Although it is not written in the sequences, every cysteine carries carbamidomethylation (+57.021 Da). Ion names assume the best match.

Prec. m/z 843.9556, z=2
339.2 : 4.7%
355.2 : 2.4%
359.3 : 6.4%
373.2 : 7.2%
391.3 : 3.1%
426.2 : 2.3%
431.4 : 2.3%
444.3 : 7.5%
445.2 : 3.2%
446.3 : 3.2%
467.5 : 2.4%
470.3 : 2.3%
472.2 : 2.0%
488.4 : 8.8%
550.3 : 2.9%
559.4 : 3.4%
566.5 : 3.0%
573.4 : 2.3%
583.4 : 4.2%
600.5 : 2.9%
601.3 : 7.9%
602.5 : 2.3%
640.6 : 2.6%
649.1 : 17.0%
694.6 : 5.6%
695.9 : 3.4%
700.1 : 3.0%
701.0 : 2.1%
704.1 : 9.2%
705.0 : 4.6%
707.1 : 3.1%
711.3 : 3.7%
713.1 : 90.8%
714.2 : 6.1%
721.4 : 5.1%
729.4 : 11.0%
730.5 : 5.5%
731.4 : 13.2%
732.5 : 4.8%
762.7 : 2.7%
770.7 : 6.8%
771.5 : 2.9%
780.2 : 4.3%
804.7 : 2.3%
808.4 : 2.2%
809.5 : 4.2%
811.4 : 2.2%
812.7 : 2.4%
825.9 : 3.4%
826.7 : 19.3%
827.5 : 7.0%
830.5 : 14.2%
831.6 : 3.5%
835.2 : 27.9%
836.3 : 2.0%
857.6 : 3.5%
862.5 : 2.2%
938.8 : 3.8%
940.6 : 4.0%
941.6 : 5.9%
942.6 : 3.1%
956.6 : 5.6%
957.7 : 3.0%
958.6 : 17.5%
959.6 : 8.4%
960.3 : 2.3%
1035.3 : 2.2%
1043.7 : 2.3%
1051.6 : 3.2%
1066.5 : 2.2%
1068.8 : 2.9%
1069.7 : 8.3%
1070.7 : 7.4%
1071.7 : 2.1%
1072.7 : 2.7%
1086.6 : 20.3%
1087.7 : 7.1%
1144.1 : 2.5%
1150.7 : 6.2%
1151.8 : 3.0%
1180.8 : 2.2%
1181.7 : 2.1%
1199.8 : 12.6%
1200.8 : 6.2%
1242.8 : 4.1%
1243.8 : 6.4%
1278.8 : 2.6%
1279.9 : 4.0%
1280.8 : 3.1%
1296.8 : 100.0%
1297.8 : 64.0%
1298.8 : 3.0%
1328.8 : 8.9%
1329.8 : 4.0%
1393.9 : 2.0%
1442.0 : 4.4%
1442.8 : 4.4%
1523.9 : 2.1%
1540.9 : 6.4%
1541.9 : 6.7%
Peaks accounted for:
y3 359.3
b3-H2O 373.2
b3 391.3
y4 or b4 488.4
a5 573.4
b5-H2O 583.4
b5 601.3
b5 13C 602.5
y11^2 649.1
y12-H2O^2 704.1
y12^2 713.1
b6 729.4
b6 13C 730.5
y6 731.4
y6 13C 732.5
y7 830.5
y7 13C 831.6
prec-H2O^2 835.2
b7 857.6
y8-H2O 940.6
y8-NH3 941.6
y8-NH3 13C 942.6
b8 956.6
b8 13C 957.7
y8 958.6
y8 13C 959.6
y9-NH3 1069.7
y9 1086.6
y9 13C 1087.7
y10 or b10 1199.8
y11-H2O 1278.8
y11-NH3 1279.9
y11-NH3 13C 1280.8
y11 1296.8
y11 13C 1297.8
b11 1328.8
b11 13C 1329.8
b13-NH3 1523.9
b13 1540.9
b13 13C 1541.9
Leading candidate: FDKPIQQVNEELVK
Estimated confidence: 99%
Modifications: none
Formula: C76H123N19O24
Error: -1.3 ppm
Bond coverage: 8 of 13
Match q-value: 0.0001
Source protein: Probable glycine dehydrogenase (decarboxylating) subunit 1 (gcvPA, P64217)
Species: Staphylococcus aureus
Stretches of unproven order: F1-D2, P4-I5, N9-E11, L12-V13

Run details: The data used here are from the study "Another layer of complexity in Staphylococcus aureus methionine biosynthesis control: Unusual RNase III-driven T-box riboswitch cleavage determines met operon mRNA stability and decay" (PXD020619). Sample origin: Staphylococcus aureus subsp. aureus str. Newman. Proteins were subjected to digestion with trypsin. Tandem mass spectra were obtained by CID. Fragment m/z values are accurate only to about 0.5.